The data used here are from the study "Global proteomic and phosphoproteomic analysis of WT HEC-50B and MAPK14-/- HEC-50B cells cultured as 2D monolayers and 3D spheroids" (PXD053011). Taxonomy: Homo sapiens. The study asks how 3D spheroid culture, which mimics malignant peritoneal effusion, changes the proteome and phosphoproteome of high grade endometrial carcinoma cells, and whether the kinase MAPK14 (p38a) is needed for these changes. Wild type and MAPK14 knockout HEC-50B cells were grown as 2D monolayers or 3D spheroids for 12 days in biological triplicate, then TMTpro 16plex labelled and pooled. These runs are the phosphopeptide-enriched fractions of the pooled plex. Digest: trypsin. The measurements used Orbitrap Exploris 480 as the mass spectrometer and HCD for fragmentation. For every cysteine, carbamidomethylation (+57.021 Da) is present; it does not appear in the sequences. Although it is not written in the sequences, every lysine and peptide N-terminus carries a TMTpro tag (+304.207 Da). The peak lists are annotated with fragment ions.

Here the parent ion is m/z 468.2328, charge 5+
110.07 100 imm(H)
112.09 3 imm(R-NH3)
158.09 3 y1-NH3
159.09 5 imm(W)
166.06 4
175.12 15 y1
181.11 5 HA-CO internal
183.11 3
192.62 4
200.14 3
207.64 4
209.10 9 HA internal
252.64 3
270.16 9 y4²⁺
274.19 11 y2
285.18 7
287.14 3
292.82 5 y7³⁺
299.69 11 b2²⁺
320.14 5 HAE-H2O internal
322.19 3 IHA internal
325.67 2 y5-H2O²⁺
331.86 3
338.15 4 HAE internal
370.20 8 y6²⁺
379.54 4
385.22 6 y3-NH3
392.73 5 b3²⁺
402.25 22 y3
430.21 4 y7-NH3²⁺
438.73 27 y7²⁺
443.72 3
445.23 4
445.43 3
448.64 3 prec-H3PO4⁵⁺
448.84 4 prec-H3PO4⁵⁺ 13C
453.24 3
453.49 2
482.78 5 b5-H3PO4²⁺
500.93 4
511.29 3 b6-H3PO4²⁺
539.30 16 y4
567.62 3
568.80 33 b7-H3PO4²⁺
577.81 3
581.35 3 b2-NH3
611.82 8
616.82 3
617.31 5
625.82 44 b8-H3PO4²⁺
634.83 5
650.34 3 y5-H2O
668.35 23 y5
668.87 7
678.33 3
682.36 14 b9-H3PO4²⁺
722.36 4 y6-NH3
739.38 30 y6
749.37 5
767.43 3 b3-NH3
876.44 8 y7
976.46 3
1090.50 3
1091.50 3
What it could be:
1. HRWPT[Phospho]GDNIHAEHQVR - 0.99
Modifications: phosphorylation on T5
Molecular formula: C92[13C]7H151N32[15N]2O30P
Error: +1.2 ppm
Explained intensity: 81%
Taxon: Homo sapiens
Order not shown by the fragments: H1-R2, P4-I9